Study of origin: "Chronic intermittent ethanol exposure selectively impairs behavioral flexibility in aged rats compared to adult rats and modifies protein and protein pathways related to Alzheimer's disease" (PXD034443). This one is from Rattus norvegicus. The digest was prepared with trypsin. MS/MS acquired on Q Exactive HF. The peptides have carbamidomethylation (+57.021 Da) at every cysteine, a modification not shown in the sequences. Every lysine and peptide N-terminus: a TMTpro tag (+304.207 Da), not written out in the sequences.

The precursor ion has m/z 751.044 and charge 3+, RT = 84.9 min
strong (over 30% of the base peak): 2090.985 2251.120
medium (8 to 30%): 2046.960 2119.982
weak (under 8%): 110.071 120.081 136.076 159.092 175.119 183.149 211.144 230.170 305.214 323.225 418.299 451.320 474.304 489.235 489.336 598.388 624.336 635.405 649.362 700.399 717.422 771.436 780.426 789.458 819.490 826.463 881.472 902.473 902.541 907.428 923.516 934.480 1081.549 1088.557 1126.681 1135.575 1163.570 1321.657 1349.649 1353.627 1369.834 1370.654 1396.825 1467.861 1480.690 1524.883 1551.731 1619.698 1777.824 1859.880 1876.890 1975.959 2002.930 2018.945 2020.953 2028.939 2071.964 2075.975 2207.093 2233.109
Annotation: no assignments
Match: unknown
Measured neutral mass: 2250.110 Da